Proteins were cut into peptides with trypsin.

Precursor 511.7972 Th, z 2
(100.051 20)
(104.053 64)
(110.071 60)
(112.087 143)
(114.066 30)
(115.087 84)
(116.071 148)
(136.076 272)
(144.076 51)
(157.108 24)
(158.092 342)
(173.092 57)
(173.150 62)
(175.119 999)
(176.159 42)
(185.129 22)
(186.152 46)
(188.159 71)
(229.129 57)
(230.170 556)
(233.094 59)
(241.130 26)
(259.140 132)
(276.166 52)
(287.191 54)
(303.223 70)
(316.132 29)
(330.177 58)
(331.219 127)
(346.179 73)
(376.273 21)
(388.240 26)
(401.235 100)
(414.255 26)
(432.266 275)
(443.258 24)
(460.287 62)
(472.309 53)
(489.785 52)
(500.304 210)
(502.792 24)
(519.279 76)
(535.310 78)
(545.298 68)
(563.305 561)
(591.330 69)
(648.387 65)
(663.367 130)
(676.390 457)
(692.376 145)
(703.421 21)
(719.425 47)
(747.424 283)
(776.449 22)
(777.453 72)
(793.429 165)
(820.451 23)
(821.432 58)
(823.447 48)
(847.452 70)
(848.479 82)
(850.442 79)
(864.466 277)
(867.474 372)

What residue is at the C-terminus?
It is arginine (R).

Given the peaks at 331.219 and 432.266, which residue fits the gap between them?
Gap 101.047: threonine (T), residue mass 101.048.

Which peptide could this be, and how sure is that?
(tmt)-TTMLATR 99%

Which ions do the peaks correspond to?
- imm. M, 104.05
- imm. R-17, 112.09
- y1-18, 157.11
- y1-17, 158.09
- AT internal, 173.09
- y1, 175.12
- LA internal, 185.13
- whole tag, 230.17
- TM internal, 233.09
- y2-17, 259.14
- y2, 276.17
- a1, 303.22
- y3-17, 330.18
- b1, 331.22
- TML internal, 346.18
- b2-18, 414.26
- b2, 432.27
- y4-17, 443.26
- y4, 460.29
- prec-18^2, 502.79
- a3, 535.31
- b3-18, 545.30
- b3, 563.31
- y5, 591.33
- b4, 676.39
- y6, 692.38
- b5, 747.42
- b6, 848.48

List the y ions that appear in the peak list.
y1, y2, y4, y5 and y6.